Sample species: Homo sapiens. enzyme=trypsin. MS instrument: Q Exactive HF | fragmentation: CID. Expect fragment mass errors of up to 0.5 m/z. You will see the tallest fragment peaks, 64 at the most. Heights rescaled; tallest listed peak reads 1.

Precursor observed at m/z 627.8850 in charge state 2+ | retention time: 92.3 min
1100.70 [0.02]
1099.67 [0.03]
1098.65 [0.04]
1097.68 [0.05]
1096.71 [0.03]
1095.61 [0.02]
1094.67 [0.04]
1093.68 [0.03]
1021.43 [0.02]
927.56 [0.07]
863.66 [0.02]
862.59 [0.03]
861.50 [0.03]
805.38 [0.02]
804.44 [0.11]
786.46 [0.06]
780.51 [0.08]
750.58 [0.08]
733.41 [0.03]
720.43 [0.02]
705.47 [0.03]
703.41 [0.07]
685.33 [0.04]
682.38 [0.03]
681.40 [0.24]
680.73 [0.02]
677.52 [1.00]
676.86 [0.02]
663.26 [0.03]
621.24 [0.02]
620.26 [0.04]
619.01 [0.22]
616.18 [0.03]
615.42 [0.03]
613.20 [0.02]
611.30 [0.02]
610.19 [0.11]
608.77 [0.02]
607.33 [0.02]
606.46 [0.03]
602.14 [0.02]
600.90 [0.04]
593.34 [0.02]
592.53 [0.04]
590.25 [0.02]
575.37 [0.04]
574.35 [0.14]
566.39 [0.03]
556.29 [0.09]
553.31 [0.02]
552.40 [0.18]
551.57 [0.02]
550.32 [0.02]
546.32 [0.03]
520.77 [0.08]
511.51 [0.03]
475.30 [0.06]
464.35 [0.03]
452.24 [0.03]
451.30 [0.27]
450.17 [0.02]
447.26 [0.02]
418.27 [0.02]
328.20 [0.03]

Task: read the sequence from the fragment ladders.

With a charge of 2+, the precursor at m/z 627.8850 amounts to 1253.755 Da as a neutral molecule.

In the y series, reading runs from the C-terminus and begins at water plus a proton (19.018):
y1 451.30: +432.28 = K(+304.21)
y2 552.40: +101.10 = T
y3 681.40: +129.00 = E
y4 780.51: +99.11 = V
y5 927.56: +147.05 = F
Subtracting the last y ion from MH+: 327.20 = an unread stretch

We read the b series from the N-terminus, starting from a proton (1.007):
b 328.20: +327.19 = an unread stretch
b 475.30: +147.10 = F
b 574.35: +99.05 = V
b 703.41: +129.06 = E
b 804.44: +101.03 = T
Last b -> MH+ - H2O (whole peptide): 432.31 = K(+304.21)

Putting the steps together: <gap 327.19>FVETK(tmtpro). This is not a full sequence.

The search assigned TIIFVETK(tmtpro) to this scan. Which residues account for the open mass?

The gap of 327.19 is TII, calculated 327.216.
Total: 1253.756 Da calculated, 1253.755 Da from the precursor.

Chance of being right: 99%
Peak assignments: 451.30 = y1 | 552.40 = y2 | 681.40 = y3 | 780.51 = y4 | 927.56 = y5 | 464.35 = y5²⁺ | 520.77 = y6²⁺ | 328.20 = b3 | 475.30 = b4 | 574.35 = b5 | 703.41 = b6 | 804.44 = b7 | 556.29 = b5-H2O | 685.33 = b6-H2O | 786.46 = b7-H2O | 546.32 = a5 | 619.01 = precursor-H2O²⁺ | 452.24 = y1 13C | 553.31 = y2 13C | 575.37 = b5 13C | 682.38 = y3 13C | 805.38 = b7 13C